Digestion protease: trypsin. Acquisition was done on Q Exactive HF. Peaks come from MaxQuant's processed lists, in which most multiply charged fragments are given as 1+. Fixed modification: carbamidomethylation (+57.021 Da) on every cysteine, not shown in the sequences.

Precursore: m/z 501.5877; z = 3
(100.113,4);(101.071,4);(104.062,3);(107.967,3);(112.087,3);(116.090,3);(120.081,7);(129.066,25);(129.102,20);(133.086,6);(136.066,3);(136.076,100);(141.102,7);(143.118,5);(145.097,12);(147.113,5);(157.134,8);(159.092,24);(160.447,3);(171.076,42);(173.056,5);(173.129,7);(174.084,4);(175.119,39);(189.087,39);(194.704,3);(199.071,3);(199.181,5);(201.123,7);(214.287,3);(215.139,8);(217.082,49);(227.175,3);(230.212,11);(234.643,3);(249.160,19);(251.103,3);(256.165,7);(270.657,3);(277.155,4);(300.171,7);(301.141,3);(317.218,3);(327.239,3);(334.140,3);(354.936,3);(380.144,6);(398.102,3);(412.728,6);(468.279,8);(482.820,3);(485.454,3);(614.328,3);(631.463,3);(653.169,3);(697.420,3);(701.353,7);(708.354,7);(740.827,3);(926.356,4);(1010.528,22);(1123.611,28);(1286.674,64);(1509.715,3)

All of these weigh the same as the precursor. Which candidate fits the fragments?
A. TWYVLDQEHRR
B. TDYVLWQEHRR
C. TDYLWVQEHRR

TDYLWVQEHRR, candidate C. b and y ions with a match: 4 for A, 8 for B and 10 for C.

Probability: 99%
Peak annotations: immonium Q 101.07 | immonium R-NH3 112.09 | immonium Y 136.08 | immonium W 159.09 | y1 175.12 | a2 189.09 | b2-H2O 199.07 | b2 217.08 | y3++ 234.64 | int. YL-CO 249.16 | int. YL 277.16 | int. LW 300.17 | b3 380.14 | y6++ 412.73 | y3 468.28 | y10++ 701.35 | y5-NH3 708.35 | y7 1010.53 | y8 1123.61 | y9 1286.67